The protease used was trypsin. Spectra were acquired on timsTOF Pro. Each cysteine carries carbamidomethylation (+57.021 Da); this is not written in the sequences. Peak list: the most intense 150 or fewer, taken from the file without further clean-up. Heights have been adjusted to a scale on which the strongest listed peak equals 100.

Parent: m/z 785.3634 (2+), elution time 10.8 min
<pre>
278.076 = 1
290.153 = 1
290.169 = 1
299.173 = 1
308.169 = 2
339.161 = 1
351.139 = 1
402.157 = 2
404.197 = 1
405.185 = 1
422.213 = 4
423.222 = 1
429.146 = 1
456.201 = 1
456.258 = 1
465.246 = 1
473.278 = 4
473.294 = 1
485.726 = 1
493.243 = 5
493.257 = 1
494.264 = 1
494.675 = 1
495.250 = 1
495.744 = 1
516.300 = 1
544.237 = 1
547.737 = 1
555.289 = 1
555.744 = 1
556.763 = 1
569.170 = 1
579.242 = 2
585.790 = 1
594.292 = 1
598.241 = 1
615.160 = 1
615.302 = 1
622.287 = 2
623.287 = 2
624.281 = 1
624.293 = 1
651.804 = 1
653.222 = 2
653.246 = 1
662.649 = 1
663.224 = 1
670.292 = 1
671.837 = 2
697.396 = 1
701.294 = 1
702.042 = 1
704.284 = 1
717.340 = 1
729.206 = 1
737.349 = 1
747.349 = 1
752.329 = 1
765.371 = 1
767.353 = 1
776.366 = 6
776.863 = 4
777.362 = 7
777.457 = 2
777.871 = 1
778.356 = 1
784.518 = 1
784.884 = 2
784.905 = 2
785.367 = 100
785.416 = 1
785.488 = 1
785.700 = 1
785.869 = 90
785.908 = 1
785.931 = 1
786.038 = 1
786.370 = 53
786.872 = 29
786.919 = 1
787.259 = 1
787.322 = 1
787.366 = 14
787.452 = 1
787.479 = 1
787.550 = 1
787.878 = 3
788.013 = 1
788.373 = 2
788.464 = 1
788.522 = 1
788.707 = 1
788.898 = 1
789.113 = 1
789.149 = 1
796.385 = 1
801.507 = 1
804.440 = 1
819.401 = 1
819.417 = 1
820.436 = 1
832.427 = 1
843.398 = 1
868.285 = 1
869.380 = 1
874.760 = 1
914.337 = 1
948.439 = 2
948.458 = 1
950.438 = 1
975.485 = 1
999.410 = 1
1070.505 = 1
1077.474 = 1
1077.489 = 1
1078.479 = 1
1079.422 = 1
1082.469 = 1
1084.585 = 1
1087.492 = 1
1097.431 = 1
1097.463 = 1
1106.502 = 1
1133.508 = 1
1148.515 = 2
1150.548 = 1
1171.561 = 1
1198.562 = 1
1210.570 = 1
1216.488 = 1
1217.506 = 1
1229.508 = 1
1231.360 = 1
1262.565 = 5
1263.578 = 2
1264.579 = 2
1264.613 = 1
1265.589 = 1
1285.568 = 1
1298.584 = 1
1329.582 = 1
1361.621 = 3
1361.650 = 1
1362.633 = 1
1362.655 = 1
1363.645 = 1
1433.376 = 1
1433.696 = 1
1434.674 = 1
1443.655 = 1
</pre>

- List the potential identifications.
  HAVNAEECSVLQGR
Match confidence: high, 99%
Not ruled out: n/a

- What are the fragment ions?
  y4 473.278; y7 819.417; y8 948.458; y9 1077.489; y10 1148.515; y11 1262.565; y12 1361.650; b3 308.169; b4 422.213; b5 493.257; b6 622.287; b10 1097.463; b11 1210.570; y4-NH3 456.258; b4-H2O 404.197; b4-NH3 405.185; a6 594.292; prec-H2O 2+ 776.366; prec 2+ 785.367; b6 M+1 623.287; b6 M+2 624.293; prec-H2O 2+ M+1 776.863; prec-H2O 2+ M+2 777.362; prec-H2O 2+ M+3 777.871; y11 M+1 1263.578; y11 M+2 1264.579; y11 M+3 1265.589; y12 M+1 1362.655